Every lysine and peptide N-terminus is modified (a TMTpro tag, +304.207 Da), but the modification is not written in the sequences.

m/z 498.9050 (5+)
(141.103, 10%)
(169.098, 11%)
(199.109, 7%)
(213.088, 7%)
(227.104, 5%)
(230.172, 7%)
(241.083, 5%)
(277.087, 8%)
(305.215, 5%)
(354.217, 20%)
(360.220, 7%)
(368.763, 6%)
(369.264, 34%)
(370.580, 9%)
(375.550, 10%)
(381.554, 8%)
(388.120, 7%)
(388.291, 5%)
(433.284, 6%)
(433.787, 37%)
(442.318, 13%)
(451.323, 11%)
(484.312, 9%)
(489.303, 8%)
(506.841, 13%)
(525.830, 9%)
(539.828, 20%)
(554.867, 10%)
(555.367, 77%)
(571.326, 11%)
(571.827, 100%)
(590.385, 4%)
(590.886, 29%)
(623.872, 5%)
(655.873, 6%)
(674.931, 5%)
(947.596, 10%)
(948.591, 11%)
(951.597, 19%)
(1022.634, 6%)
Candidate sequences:
  KEEM[Oxidation]PAAPEKK | 99%
Formula: C86[13C]28H192N18[15N]8O31S
Calculated monoisotopic mass: 2489.4670 Da
Precursor error: +8.7 ppm
Matched intensity: 66%
Bonds covered: 8 of 10
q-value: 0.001
Protein: Neurofilament heavy polypeptide (Nefh, P19246)
Species: Mus musculus
Annotation: internal PA-CO at 141.103, internal PA at 169.098, internal PE-CO at 199.109, internal PE at 227.104, internal EM[Oxidation] at 277.087, whole tag at 305.215, b1 2+ at 369.264, y4 3+ at 370.580, b2 2+ at 433.787, y2 2+ at 442.318, y1 at 451.323, b3-H2O 2+ at 489.303, y3 2+ at 506.841, y4 2+ at 555.367, b4 2+ at 571.827, y5 2+ at 590.886, b6 2+ at 655.873, y7 2+ at 674.931

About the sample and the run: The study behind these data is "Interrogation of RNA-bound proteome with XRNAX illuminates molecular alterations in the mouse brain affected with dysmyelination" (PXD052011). In terms of species, the sample is from Mus musculus. Sample conditions: material: whole brain. The sample was digested using trypsin. How were the spectra acquired? On Q Exactive HF-X, using HCD.